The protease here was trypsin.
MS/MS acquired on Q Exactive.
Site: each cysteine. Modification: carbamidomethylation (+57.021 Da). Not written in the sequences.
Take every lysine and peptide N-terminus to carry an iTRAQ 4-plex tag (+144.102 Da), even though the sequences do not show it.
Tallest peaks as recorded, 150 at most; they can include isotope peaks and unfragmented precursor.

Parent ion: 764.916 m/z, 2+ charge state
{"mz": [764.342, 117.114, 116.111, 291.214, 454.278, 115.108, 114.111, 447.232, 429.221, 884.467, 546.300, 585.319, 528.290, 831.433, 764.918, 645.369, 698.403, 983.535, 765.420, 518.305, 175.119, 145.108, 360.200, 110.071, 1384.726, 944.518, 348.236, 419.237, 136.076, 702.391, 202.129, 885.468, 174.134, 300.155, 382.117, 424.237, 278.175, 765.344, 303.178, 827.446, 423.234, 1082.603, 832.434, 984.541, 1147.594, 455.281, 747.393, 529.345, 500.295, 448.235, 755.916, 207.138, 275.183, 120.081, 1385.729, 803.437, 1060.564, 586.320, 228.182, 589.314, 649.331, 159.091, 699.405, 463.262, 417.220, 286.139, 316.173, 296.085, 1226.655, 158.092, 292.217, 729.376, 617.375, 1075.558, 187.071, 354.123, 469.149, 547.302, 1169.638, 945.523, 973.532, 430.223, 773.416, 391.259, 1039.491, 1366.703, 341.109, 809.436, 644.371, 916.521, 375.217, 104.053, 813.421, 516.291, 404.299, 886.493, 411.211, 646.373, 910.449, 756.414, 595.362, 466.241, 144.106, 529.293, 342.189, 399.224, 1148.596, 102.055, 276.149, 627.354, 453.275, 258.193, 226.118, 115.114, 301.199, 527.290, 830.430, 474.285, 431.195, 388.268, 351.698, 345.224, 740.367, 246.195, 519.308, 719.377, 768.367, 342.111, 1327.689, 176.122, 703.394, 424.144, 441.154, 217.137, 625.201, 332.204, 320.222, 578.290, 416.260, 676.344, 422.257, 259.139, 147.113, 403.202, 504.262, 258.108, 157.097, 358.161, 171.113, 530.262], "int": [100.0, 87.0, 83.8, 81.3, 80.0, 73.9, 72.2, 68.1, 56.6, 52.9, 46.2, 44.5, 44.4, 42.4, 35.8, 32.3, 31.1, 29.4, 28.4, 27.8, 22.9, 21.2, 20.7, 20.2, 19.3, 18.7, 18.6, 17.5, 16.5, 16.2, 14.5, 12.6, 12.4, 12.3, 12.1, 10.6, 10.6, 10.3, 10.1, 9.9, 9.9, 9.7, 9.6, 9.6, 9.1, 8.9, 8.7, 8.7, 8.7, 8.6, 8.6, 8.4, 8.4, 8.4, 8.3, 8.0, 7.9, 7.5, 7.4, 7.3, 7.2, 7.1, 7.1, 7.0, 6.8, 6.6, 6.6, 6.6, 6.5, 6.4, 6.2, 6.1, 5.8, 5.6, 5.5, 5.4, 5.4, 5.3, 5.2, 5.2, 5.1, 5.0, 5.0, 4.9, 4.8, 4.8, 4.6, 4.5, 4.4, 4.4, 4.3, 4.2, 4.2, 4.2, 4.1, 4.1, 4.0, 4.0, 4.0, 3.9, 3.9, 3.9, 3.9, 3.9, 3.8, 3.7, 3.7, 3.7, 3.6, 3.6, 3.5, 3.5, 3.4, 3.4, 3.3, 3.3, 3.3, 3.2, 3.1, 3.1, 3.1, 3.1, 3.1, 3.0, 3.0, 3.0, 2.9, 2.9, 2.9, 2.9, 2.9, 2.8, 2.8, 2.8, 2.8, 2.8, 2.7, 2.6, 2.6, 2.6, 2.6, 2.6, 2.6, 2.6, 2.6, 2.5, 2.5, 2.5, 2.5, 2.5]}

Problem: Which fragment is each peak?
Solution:
291.214: y(1)
454.278: y(2)
585.319: y(3)
698.403: y(4)
827.446: y(5)
884.467: y(6)
983.535: y(7)
1082.603: y(8)
1169.638: y(9)
1226.655: y(10)
202.129: b(1)
303.178: b(2)
360.200: b(3)
447.232: b(4)
546.300: b(5)
645.369: b(6)
702.391: b(7)
831.433: b(8)
944.518: b(9)
1075.558: b(10)
809.436: y(5)-18
342.189: b(3)-18
429.221: b(4)-18
528.290: b(5)-18
627.354: b(6)-18
813.421: b(8)-18
174.134: a(1)
275.183: a(2)
332.204: a(3)
419.237: a(4)
518.305: a(5)
617.375: a(6)
803.437: a(8)
916.521: a(9)
755.916: prec-18^2
764.918: prec^2
157.097: internal-VG
187.071: internal-GE
286.139: internal-VGE
300.155: internal-GEL
399.224: internal-VGEL
431.195: internal-GELM
102.055: imm(E)
104.053: imm(M)
136.076: imm(Y)
145.108: tag ion
114.111: reporter
115.108: reporter
115.114: reporter
116.111: reporter
117.114: reporter
292.217: y(1) M+1
430.223: b(4)-18 M+1
448.235: b(4) M+1
455.281: y(2) M+1
519.308: a(5) M+1
529.293: b(5)-18 M+1
547.302: b(5) M+1
586.320: y(3) M+1
646.373: b(6) M+1
699.405: y(4) M+1
703.394: b(7) M+1
756.414: prec-18^2 M+1
765.420: prec^2 M+1
832.434: b(8) M+1
885.468: y(6) M+1
945.523: b(9) M+1
984.541: y(7) M+1

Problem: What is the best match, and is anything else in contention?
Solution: GTGSVVGELMYK, very strong, 99%